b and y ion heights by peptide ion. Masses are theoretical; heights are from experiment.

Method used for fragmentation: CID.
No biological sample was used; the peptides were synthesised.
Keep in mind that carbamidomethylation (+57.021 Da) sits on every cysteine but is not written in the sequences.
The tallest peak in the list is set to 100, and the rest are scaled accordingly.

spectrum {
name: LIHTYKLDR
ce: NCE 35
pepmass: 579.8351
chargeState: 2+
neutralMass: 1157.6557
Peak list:
175.119 | 7 "y1"
227.175 | 1 "b2"
233.145 | 1 "b4^2"
266.166 | 1 "y4^2"
290.146 | 2 "y2"
347.698 | 1 "y5^2"
364.234 | 15 "b3"
398.222 | 1 "y6^2"
403.230 | 5 "y3"
435.266 | 1 "b7^2"
465.282 | 5 "b4"
466.751 | 100 "y7^2"
492.779 | 1 "b8^2"
523.293 | 10 "y8^2"
531.325 | 10 "y4"
628.345 | 3 "b5"
694.388 | 17 "y5"
756.440 | 2 "b6"
795.436 | 35 "y6"
869.524 | 2 "b7"
932.495 | 12 "y7"
984.551 | 14 "b8"
1045.579 | 1 "y8"
}

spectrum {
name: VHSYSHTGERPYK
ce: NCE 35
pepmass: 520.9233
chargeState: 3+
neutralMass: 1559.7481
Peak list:
237.135 | 19 "b2"
244.119 | 1 "b4^2"
282.169 | 1 "y4^2"
310.176 | 1 "y2"
324.167 | 4 "b3"
346.690 | 1 "y5^2"
356.164 | 4 "b6^2"
375.201 | 1 "y6^2"
406.688 | 2 "b7^2"
407.229 | 5 "y3"
425.725 | 14 "y7^2"
435.199 | 1 "b8^2"
487.230 | 11 "b4"
494.254 | 8 "y8^2"
537.770 | 2 "y9^2"
563.330 | 3 "y4"
574.262 | 3 "b5"
577.771 | 2 "b10^2"
619.302 | 8 "y10^2"
626.297 | 1 "b11^2"
662.818 | 100 "y11^2"
692.373 | 1 "y5"
707.829 | 15 "b12^2"
711.321 | 4 "b6"
731.347 | 18 "y12^2"
749.394 | 5 "y6"
812.369 | 1 "b7"
850.442 | 5 "y7"
869.390 | 1 "b8"
998.433 | 1 "b9"
}

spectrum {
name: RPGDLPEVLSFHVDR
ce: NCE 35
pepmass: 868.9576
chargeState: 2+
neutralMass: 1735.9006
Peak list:
254.161 | 3 "b2"
290.146 | 1 "y2"
311.183 | 2 "b3"
383.198 | 1 "b7^2"
389.214 | 1 "y3"
426.210 | 60 "b4"
432.732 | 1 "b8^2"
437.233 | 1 "y7^2"
489.274 | 1 "b9^2"
526.273 | 2 "y4"
532.790 | 1 "b10^2"
539.294 | 5 "b5"
551.288 | 1 "y9^2"
606.325 | 1 "b11^2"
636.346 | 1 "b6"
656.356 | 1 "y11^2"
673.342 | 2 "y5"
674.854 | 13 "b12^2"
724.388 | 7 "b13^2"
742.381 | 2 "y13^2"
760.374 | 3 "y6"
765.389 | 13 "b7"
781.902 | 12 "b14^2"
790.907 | 7 "y14^2"
864.457 | 1 "b8"
873.458 | 2 "y7"
972.526 | 13 "y8"
977.541 | 5 "b9"
1064.573 | 3 "b10"
1101.569 | 2 "y9"
1198.621 | 17 "y10"
1211.642 | 10 "b11"
1311.706 | 100 "y11"
1348.701 | 2 "b12"
1426.733 | 3 "y12"
1447.769 | 1 "b13"
1483.754 | 10 "y13"
1562.796 | 38 "b14"
1580.807 | 9 "y14"
}

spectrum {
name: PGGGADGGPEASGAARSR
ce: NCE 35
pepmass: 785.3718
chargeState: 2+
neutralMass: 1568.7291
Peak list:
262.151 | 1 "y2"
269.124 | 1 "b4"
340.162 | 2 "b5"
418.252 | 1 "y3"
452.733 | 1 "y9^2"
455.188 | 16 "b6"
489.289 | 1 "y4"
501.260 | 1 "y10^2"
512.210 | 1 "b7"
529.771 | 2 "y11^2"
558.281 | 100 "y12^2"
560.326 | 1 "y5"
569.231 | 1 "b8"
615.795 | 2 "y13^2"
617.348 | 1 "y6"
651.313 | 1 "y14^2"
654.800 | 1 "b16^2"
679.824 | 2 "y15^2"
698.316 | 1 "b17^2"
704.380 | 2 "y7"
708.335 | 8 "y16^2"
736.845 | 3 "y17^2"
775.417 | 9 "y8"
795.327 | 3 "b10"
866.364 | 1 "b11"
904.460 | 1 "y9"
953.396 | 1 "b12"
1001.512 | 1 "y10"
1010.417 | 1 "b13"
1058.534 | 1 "y11"
1081.454 | 1 "b14"
1115.555 | 21 "y12"
1152.492 | 1 "b15"
1230.582 | 1 "y13"
1308.593 | 1 "b16"
1358.641 | 1 "y15"
1395.625 | 1 "b17"
1415.662 | 1 "y16"
}

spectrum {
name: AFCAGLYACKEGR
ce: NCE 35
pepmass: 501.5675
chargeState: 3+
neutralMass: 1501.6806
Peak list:
175.119 | 1 "y1"
181.095 | 1 "y3^2"
219.113 | 6 "b2"
232.140 | 1 "y2"
245.143 | 3 "y4^2"
325.158 | 1 "y5^2"
360.677 | 1 "y6^2"
361.183 | 1 "y3"
379.143 | 6 "b3"
442.208 | 2 "y7^2"
450.181 | 3 "b4"
489.278 | 4 "y4"
498.750 | 1 "y8^2"
507.202 | 1 "b5"
527.261 | 13 "y9^2"
562.779 | 32 "y10^2"
571.760 | 1 "b10^2"
636.281 | 2 "b11^2"
642.795 | 100 "y11^2"
649.309 | 2 "y5"
664.792 | 1 "b12^2"
716.329 | 2 "y12^2"
720.346 | 1 "y6"
783.349 | 1 "b7"
854.387 | 1 "b8"
883.409 | 1 "y7"
1014.417 | 1 "b9"
1053.515 | 1 "y9"
}

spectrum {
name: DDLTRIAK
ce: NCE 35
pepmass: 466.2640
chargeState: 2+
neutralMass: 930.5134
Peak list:
147.113 | 8 "y1"
218.150 | 5 "y2"
231.061 | 7 "b2"
244.171 | 2 "y4^2"
294.695 | 1 "y5^2"
301.151 | 10 "b5^2"
331.234 | 4 "y3"
344.145 | 4 "b3"
351.237 | 60 "y6^2"
357.693 | 2 "b6^2"
393.211 | 4 "b7^2"
408.751 | 100 "y7^2"
445.193 | 7 "b4"
487.335 | 9 "y4"
588.383 | 28 "y5"
601.294 | 9 "b5"
701.467 | 11 "y6"
714.378 | 12 "b6"
785.415 | 35 "b7"
816.494 | 1 "y7"
}

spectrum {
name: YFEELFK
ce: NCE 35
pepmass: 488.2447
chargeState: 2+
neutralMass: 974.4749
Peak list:
147.113 | 1 "y1"
294.181 | 6 "y2"
311.139 | 23 "b2"
333.179 | 1 "y5^2"
406.713 | 1 "y6^2"
407.265 | 3 "y3"
440.182 | 2 "b3"
536.308 | 8 "y4"
569.224 | 1 "b4"
665.350 | 100 "y5"
682.308 | 2 "b5"
812.419 | 19 "y6"
829.377 | 2 "b6"
}

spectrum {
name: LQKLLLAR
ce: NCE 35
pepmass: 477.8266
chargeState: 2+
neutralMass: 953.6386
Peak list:
175.119 | 7 "y1"
242.150 | 33 "b2"
242.168 | 33 "b4^2"
246.156 | 7 "y2"
293.208 | 1 "y5^2"
355.252 | 2 "b6^2"
357.255 | 26 "y6^2"
359.240 | 17 "y3"
370.245 | 8 "b3"
421.285 | 14 "y7^2"
472.324 | 36 "y4"
483.329 | 11 "b4"
585.408 | 71 "y5"
596.413 | 7 "b5"
709.497 | 6 "b6"
713.503 | 100 "y6"
780.534 | 6 "b7"
841.562 | 2 "y7"
}

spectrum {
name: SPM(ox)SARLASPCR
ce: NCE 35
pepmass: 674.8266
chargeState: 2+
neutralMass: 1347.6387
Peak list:
332.127 | 4 "b3"
335.150 | 4 "y2"
352.181 | 3 "y6^2"
380.195 | 3 "b7^2"
419.159 | 3 "b4"
430.232 | 11 "y7^2"
432.202 | 69 "y3"
459.229 | 12 "b9^2"
465.751 | 34 "y8^2"
490.197 | 9 "b5"
507.755 | 5 "b10^2"
509.267 | 46 "y9^2"
519.234 | 66 "y4"
582.784 | 44 "y10^2"
587.771 | 16 "b11^2"
590.271 | 63 "y5"
631.311 | 27 "y11^2"
646.298 | 100 "b6"
703.356 | 67 "y6"
759.382 | 15 "b7"
830.419 | 48 "b8"
859.457 | 3 "y7"
917.451 | 80 "b9"
930.494 | 17 "y8"
1014.504 | 3 "b10"
1017.526 | 4 "y9"
1164.561 | 1 "y10"
1174.534 | 39 "b11"
}